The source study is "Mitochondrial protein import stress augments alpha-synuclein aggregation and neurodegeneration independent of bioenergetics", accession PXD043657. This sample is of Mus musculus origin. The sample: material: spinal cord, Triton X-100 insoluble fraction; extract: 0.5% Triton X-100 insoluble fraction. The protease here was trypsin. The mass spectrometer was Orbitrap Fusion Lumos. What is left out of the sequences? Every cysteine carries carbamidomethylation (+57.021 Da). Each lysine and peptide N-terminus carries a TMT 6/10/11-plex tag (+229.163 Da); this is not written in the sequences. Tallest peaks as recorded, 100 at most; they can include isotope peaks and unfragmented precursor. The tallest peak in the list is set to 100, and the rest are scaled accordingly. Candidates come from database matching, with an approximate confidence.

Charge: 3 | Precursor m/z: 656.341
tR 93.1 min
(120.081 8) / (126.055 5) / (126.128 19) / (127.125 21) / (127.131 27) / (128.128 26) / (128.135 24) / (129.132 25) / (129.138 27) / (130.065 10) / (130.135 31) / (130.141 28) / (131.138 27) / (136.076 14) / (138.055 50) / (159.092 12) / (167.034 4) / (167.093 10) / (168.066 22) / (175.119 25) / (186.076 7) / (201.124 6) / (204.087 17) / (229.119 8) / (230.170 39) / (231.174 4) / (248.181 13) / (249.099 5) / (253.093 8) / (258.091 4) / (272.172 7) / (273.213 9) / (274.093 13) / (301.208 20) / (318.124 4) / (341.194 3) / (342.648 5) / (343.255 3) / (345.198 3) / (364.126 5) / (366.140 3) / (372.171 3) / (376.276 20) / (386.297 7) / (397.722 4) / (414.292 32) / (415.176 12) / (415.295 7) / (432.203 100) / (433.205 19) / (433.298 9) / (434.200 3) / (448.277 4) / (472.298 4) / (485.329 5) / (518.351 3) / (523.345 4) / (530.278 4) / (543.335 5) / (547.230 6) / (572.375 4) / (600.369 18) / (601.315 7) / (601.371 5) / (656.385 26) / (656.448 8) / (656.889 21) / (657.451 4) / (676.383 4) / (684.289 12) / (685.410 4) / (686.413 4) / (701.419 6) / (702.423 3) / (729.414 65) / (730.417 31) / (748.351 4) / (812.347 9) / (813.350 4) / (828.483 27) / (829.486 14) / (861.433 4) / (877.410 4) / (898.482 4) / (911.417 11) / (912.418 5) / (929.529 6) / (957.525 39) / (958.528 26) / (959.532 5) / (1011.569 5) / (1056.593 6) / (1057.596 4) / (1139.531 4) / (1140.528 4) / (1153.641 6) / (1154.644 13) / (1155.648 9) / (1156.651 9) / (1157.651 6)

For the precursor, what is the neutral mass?
It is 1966.001 Da, since (m/z − 1.00728) × 3 gives that value.

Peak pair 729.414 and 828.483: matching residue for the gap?
That is a gap of 99.069, so it matches valine (V) (residue mass 99.068).

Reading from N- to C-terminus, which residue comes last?
R (arginine).

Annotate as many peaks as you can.
126.128 tag reporter, 127.125 tag reporter, 127.131 tag reporter, 128.128 tag reporter, 128.135 tag reporter, 129.132 tag reporter, 129.138 tag reporter, 130.135 tag reporter, 130.141 tag reporter, 131.138 tag reporter, 159.092 imm W, 175.119 y1, 201.124 int. EV-CO, 229.119 int. EV, 230.170 intact tag, 231.174 intact tag 13C, 253.093 int. HD, 258.091 int. PC, 273.213 a1, 301.208 b1, 318.124 y2-NH3, 342.648 y5^2, 386.297 a2, 414.292 b2, 415.176 y3-NH3, 415.295 b2 13C, 432.203 y3, 433.205 y3 13C, 547.230 y4, 572.375 a3, 600.369 b3, 601.371 b3 13C, 684.289 y5, 701.419 a4, 702.423 a4 13C, 729.414 b4, 730.417 b4 13C, 812.347 y6, 813.350 y6 13C, 828.483 b5, 829.486 b5 13C, 911.417 y7, 912.418 y7 13C, 929.529 a6, 957.525 b6, 958.528 b6 13C, 959.532 b6 13C2, 1056.593 b7, 1057.596 b7 13C, 1139.531 y9, 1140.528 y9 13C

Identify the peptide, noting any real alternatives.
ALWEVEVVQHDPCR
How sure: very strong, 99%

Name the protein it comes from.
Inositol 1,4,5-trisphosphate-gated calcium channel ITPR1 (Itpr1, P11881), residues 280 to 293.